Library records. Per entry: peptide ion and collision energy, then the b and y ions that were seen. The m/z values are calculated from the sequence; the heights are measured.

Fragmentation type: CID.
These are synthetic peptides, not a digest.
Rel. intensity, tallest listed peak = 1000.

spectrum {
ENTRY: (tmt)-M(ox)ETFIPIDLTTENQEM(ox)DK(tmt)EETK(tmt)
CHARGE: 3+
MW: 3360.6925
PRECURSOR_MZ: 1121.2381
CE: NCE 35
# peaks
(1493.2544, 143) <y21^2>
(1443.1954, 143) <b20^2>
(1428.7330, 143) <y20^2>
(1378.2092, 143) <y19^2>
(1305.6962, 143) <b9>
(1248.1331, 1000) <y17^2>
(1192.6122, 143) <b8>
(1085.5511, 714) <y14^2>
(867.4484, 571) <b5>
(754.3643, 143) <b4>
(546.8369, 714) <y5^2>
}

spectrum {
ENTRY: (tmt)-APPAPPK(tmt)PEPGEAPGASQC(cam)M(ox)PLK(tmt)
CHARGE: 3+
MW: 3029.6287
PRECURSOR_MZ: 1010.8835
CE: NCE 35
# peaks
(1913.9298, 43) <y16>
(1697.9626, 87) <b13>
(1687.8345, 130) <y14>
(1404.7177, 174) <y11>
(1365.7216, 1000) <y22^2>
(1343.8087, 43) <b9>
(1333.6805, 739) <y10>
(1328.1874, 43) <b22^2>
(1317.1952, 87) <y21^2>
(1236.6278, 87) <y9>
(1233.1503, 348) <y19^2>
(1223.1190, 87) <b20^2>
(1149.6013, 43) <b19^2>
(1117.7134, 43) <b7>
(1108.5692, 43) <y7>
(1069.5859, 87) <b18^2>
(962.0406, 130) <b16^2>
(957.4686, 87) <y16^2>
(893.4786, 43) <y5>
(849.4850, 435) <b13^2>
(844.4209, 43) <y14^2>
(813.9664, 348) <b12^2>
(733.4479, 43) <y4>
(702.8625, 43) <y11^2>
(672.4080, 565) <b9^2>
(667.3439, 174) <y10^2>
(586.4125, 217) <y3>
(566.3500, 174) <b4>
(559.3604, 174) <b7^2>
(376.2757, 87) <y1>
(301.2073, 130) <b1>
}

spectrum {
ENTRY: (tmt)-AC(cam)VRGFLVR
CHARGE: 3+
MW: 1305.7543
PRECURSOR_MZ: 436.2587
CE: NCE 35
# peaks
(1033.5814, 40) <b7>
(920.4974, 10) <b6>
(716.4075, 10) <b4>
(591.3613, 450) <y5>
(566.8286, 1000) <b8^2>
(560.3064, 110) <b3>
(534.3398, 90) <y4>
(517.2944, 610) <b7^2>
(503.7844, 340) <y8^2>
(461.2380, 360) <b2>
(460.7523, 130) <b6^2>
(423.7690, 30) <y7^2>
(387.2714, 180) <y3>
(374.2348, 30) <y6^2>
(358.7074, 260) <b4^2>
(301.2073, 50) <b1>
(274.1874, 70) <y2>
(175.1190, 280) <y1>
}

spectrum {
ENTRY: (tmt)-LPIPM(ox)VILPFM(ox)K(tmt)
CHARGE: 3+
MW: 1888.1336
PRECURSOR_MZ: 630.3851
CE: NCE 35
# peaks
(1122.7158, 210) <b8>
(1009.6317, 110) <b7>
(993.6005, 10) <y6>
(896.5477, 70) <b6>
(880.5164, 160) <y5>
(797.4792, 30) <b5>
(767.4323, 1000) <y4>
(670.3796, 40) <y3>
(668.8821, 40) <y9^2>
(620.3558, 60) <y8^2>
(553.3911, 110) <b3>
(546.8381, 30) <y7^2>
(523.3112, 60) <y2>
(497.3039, 30) <y6^2>
(440.7618, 310) <y5^2>
(384.2198, 700) <y4^2>
(376.2757, 90) <y1>
(335.6934, 10) <y3^2>
}

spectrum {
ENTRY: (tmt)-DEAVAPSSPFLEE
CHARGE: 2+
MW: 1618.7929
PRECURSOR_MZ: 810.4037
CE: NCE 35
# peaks
(1343.7045, 70) <b11>
(1275.6104, 60) <y12>
(1230.6204, 30) <b10>
(1146.5677, 10) <y11>
(1075.5306, 20) <y10>
(986.4992, 270) <b8>
(976.4622, 570) <y9>
(905.4251, 900) <y8>
(899.4672, 60) <b7>
(721.3403, 410) <y6>
(715.3824, 1000) <b5>
(644.3453, 570) <b4>
(634.3083, 230) <y5>
(545.2769, 50) <b3>
(537.2555, 10) <y4>
(474.2397, 10) <b2>
(390.1871, 10) <y3>
(345.1971, 160) <b1>
(277.1030, 10) <y2>
}

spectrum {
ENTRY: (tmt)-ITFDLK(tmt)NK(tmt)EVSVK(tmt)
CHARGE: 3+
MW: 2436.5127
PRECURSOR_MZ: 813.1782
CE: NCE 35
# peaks
(1290.7822, 50) <b7>
(1261.7880, 33) <y7>
(1176.7393, 33) <b6>
(1147.7451, 33) <y6>
(1048.1401, 550) <y12^2>
(1031.6294, 83) <b12^2>
(997.6163, 150) <y11^2>
(982.0952, 117) <b11^2>
(938.5792, 200) <b10^2>
(924.0821, 133) <y10^2>
(889.0450, 300) <b9^2>
(866.5686, 1000) <y9^2>
(824.5237, 67) <b8^2>
(819.4814, 17) <b5>
(790.4872, 250) <y5>
(706.3973, 550) <b4>
(661.4446, 200) <y4>
(645.8947, 67) <b7^2>
(631.3976, 67) <y7^2>
(591.3704, 33) <b3>
(588.8733, 50) <b6^2>
(574.3762, 67) <y6^2>
(562.3762, 200) <y3>
(475.3441, 50) <y2>
(444.3019, 50) <b2>
(376.2757, 283) <y1>
(343.2543, 100) <b1>
}

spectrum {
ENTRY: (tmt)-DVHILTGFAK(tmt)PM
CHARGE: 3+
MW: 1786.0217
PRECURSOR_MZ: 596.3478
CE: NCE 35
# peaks
(1093.6277, 48) <y8>
(980.5436, 242) <y7>
(879.4960, 274) <y6>
(822.4745, 177) <y5>
(807.4926, 97) <b5>
(770.9662, 1000) <b10^2>
(721.9232, 32) <y11^2>
(694.4086, 210) <b4>
(675.4061, 323) <y4>
(604.3690, 290) <y3>
(592.3373, 32) <b9^2>
(581.3245, 306) <b3>
(556.8187, 129) <b8^2>
(547.3175, 48) <y8^2>
(444.2656, 65) <b2>
(345.1971, 48) <b1>
(291.1659, 129) <b3^2>
}

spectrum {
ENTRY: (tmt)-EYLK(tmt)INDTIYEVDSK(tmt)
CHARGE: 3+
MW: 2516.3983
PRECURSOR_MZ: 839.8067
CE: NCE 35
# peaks
(1525.7947, 10) <y11>
(1412.7107, 30) <y10>
(1334.7720, 20) <b7>
(1298.6677, 20) <y9>
(1183.6407, 260) <y8>
(1105.7021, 20) <b5>
(1082.5931, 60) <y7>
(1080.1036, 90) <y14^2>
(1071.5721, 50) <b14^2>
(1028.0562, 530) <b13^2>
(998.5720, 30) <y13^2>
(992.6181, 20) <b4>
(970.5427, 270) <b12^2>
(969.5090, 290) <y6>
(942.0300, 50) <y12^2>
(921.0085, 440) <b11^2>
(856.4872, 170) <b10^2>
(806.4457, 150) <y5>
(774.9555, 390) <b9^2>
(718.4135, 350) <b8^2>
(677.4031, 170) <y4>
(667.8896, 1000) <b7^2>
(635.3602, 40) <b3>
(610.3762, 90) <b6^2>
(578.3347, 150) <y3>
(553.3547, 80) <b5^2>
(522.2761, 40) <b2>
(496.8127, 80) <b4^2>
(463.3078, 350) <y2>
(376.2757, 40) <y1>
(359.2128, 40) <b1>
}

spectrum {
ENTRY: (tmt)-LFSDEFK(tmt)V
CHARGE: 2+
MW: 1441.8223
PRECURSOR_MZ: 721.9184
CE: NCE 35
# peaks
(1100.5825, 650) <y7>
(968.4927, 110) <b6>
(953.5141, 370) <y6>
(866.4821, 140) <y5>
(821.4243, 320) <b5>
(751.4551, 790) <y4>
(692.3817, 1000) <b4>
(663.3789, 960) <b7^2>
(622.4125, 350) <y3>
(577.3547, 90) <b3>
(490.3227, 310) <b2>
(475.3441, 140) <y2>
(376.2312, 20) <y4^2>
(343.2543, 340) <b1>
}

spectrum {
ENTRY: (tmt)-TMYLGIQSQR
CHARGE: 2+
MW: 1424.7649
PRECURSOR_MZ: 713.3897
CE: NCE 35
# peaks
(1251.6605, 220) <b9>
(1123.6019, 130) <b8>
(1095.5615, 760) <y9>
(1036.5698, 500) <b7>
(964.5211, 690) <y8>
(908.5113, 890) <b6>
(801.4577, 700) <y7>
(795.4272, 910) <b5>
(738.4058, 530) <b4>
(688.3737, 1000) <y6>
(631.3522, 110) <y5>
(625.3217, 970) <b3>
(548.2844, 130) <y9^2>
(518.2681, 250) <y4>
(462.2584, 430) <b2>
(401.2325, 20) <y7^2>
(390.2096, 130) <y3>
(344.6905, 50) <y6^2>
(331.2179, 310) <b1>
(303.1775, 160) <y2>
}

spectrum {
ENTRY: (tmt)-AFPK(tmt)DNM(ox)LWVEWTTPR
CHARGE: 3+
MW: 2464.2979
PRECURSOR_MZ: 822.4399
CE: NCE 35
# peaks
(1448.6991, 167) <y11>
(1083.0562, 167) <y15^2>
(1074.5367, 167) <y8>
(1009.5220, 333) <y14^2>
(903.4866, 500) <b11^2>
(888.4574, 333) <y7>
(789.3890, 667) <y6>
(696.3915, 333) <b8^2>
(660.3464, 500) <y5>
(509.3103, 1000) <b5^2>
(448.2757, 167) <b2>
}

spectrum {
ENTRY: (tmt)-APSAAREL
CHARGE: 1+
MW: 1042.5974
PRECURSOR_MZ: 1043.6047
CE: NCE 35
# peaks
(912.5101, 1000) <b7>
(783.4675, 950) <b6>
(743.4046, 700) <y7>
(646.3519, 40) <y6>
(627.3663, 380) <b5>
(559.3198, 110) <y5>
(556.3292, 320) <b4>
(488.2827, 70) <y4>
(485.2921, 160) <b3>
(417.2456, 50) <y3>
(398.2601, 30) <b2>
(301.2073, 100) <b1>
}

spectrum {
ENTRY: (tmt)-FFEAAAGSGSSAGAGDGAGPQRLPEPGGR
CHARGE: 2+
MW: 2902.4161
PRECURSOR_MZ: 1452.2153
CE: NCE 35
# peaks
(1797.8241, 20) <b19>
(1749.8627, 20) <y19>
(1740.8026, 20) <b18>
(1669.7655, 10) <b17>
(1612.7441, 1000) <b16>
(1591.7936, 30) <y17>
(1497.7172, 30) <b15>
(1440.6957, 10) <b14>
(1406.7135, 30) <y14>
(1369.6586, 50) <b13>
(1365.1594, 60) <b28^2>
(1336.6488, 10) <b27^2>
(1312.6371, 50) <b12>
(1308.1381, 10) <b26^2>
(1291.6865, 890) <y13>
(1264.0996, 10) <y28^2>
(1259.6117, 30) <b25^2>
(1241.6000, 20) <b11>
(1163.6279, 20) <y11>
(1154.5680, 40) <b10>
(1146.5640, 10) <b23^2>
(1126.0442, 60) <y26^2>
(1106.6066, 10) <y10>
(1090.5256, 30) <y25^2>
(1090.0220, 10) <b22^2>
(1067.5359, 20) <b9>
(1010.5145, 40) <b8>
(1009.5538, 10) <y9>
(923.4824, 30) <b7>
(918.9510, 20) <y20^2>
(866.4610, 80) <b6>
(795.4238, 50) <b5>
(725.3940, 20) <y7>
(724.3867, 20) <b4>
(653.3496, 40) <b3>
(612.3100, 20) <y6>
(524.3070, 10) <b2>
}

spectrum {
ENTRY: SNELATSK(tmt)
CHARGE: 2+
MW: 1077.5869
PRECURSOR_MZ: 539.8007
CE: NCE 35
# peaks
(877.5192, 60) <y6>
(748.4766, 210) <y5>
(703.3257, 160) <b7>
(635.3926, 700) <y4>
(616.2937, 260) <b6>
(564.3555, 1000) <y3>
(515.2460, 540) <b5>
(496.2847, 220) <y7^2>
(463.3078, 640) <y2>
(444.2089, 350) <b4>
(439.2632, 130) <y6^2>
(376.2757, 660) <y1>
(374.7419, 20) <y5^2>
(331.1248, 200) <b3>
(318.1999, 10) <y4^2>
(202.0822, 100) <b2>
}